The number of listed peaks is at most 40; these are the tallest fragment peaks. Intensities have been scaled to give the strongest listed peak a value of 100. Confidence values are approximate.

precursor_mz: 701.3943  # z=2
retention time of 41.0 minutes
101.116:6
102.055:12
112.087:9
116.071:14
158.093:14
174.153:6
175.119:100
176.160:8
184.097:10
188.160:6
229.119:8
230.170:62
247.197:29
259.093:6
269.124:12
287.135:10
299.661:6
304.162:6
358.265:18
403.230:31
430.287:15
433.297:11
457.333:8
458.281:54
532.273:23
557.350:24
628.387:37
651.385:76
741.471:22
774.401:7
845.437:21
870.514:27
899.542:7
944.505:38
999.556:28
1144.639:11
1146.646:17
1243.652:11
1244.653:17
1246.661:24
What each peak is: y(1) +R at 175.119, y(2) +E at 304.162, y(3) +V at 403.230, y(4) +E at 532.273, y(6) +LE at 774.401, y(7) +A at 845.437, y(8) +V at 944.505, b(1) +[+229.1629]-K[+100.0160] at 458.281, b(2) +V at 557.350, b(3) +A at 628.387, b(4) +L at 741.471, b(5) +E at 870.514, b(6) +E at 999.556, y(1)-NH3 at 158.093, y(2)-NH3 at 287.135, a(1) at 430.287, internal-EV at 229.119, internal-EE at 259.093, imm. E at 102.055, imm. R-NH3 at 112.087, whole tag at 230.170
Likeliest peptide: [+229.1629]-K[+100.0160]VALEEVER 90%
PTMs: a TMT 6/10/11-plex tag on the N-terminus and succinylation on K1; Molecular formula: C58[13C]4H105N14[15N]O21; Calculated monoisotopic mass: 1400.7714 Da; Mass error: +1.9 ppm; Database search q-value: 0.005; Neutral mass: 1400.774 Da

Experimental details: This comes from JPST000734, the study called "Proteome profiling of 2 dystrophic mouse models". Biological source: Mus musculus. Experimental condition: strain: C57BL/6 background; material: tibialis anterior muscle; health: mixed: healthy and Duchenne muscular dystrophy models; time: 16 weeks of age; multiplexed genotypes: wild type, mdx, mdx52 (3 mice each); fraction: IEF fraction 25. The peptides come from proteins digested with trypsin. The instrument was Q Exactive, and the fragmentation method was HCD.